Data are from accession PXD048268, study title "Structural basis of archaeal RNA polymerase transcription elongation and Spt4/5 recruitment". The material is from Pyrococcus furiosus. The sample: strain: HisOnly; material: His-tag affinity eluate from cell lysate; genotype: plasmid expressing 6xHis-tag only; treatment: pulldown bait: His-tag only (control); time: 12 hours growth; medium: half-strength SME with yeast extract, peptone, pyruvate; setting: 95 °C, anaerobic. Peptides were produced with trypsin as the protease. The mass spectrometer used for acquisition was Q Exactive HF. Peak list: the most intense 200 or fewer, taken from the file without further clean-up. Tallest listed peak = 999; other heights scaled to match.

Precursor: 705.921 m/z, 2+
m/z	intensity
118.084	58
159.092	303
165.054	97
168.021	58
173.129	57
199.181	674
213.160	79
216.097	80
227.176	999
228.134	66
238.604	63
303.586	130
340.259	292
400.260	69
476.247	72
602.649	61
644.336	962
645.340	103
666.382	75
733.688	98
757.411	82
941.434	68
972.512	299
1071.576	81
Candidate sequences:
1) IILVTNLPASGNAK - 0.90
Elemental formula: C63H111N17O19
Explained intensity: 77%
Bonds covered: 6 of 13
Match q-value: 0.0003
Taxon: Pyrococcus furiosus
Residues the ladder does not order: T5-N6, P8-A9, S10-K14
What each peak is: b2+ = 227.176, y7+ = 644.336, a2+ = 199.181, y10+ = 972.512, b3+ = 340.259, y7+ isotope = 645.340, y8+ = 757.411, y11+ = 1071.576, int. TN = 216.097, int. LV = 213.160, y5+ = 476.247, int. NL = 228.134